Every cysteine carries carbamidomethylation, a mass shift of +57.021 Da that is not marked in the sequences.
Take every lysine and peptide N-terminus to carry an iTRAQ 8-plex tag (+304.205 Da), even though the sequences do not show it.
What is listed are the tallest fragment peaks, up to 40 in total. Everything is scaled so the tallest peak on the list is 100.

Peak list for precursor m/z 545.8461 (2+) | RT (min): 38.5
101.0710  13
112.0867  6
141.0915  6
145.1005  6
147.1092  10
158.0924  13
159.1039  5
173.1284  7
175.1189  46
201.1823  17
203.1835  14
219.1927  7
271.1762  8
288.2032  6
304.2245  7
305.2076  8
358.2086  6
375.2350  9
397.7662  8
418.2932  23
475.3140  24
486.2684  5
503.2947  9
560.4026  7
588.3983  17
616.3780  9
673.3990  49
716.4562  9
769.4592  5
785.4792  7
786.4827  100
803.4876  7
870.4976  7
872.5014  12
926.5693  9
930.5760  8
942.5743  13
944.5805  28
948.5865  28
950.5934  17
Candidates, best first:
1) LGLQSLR (prob. 0.99)
Formula: C41[13C]7H87N14[15N]O13
Calculated mass: 1089.6813 Da
Intensity explained: 46%
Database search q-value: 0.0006
Stretches of unproven order: none
Peaks accounted for:
* 101.0710 = imm(Q)
* 112.0867 = imm(R-NH3)
* 158.0924 = y_1-NH3
* 175.1189 = y_1
* 271.1762 = y_2-NH3
* 288.2032 = y_2
* 358.2086 = y_3-NH3
* 375.2350 = y_3
* 418.2932 = b_1
* 475.3140 = b_2
* 486.2684 = y_4-NH3
* 503.2947 = y_4
* 560.4026 = a_3
* 588.3983 = b_3
* 616.3780 = y_5
* 673.3990 = y_6
* 716.4562 = b_4
* 785.4792 = b_5-H2O
* 803.4876 = b_5

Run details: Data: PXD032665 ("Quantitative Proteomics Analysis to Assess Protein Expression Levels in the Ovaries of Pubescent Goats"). Source species: Capra hircus. Sample conditions: strain: Anhui white goat; material: ovary; itraq mix: prepubertal and pubertal ovaries. The digest was prepared with trypsin. Recorded on Q Exactive HF.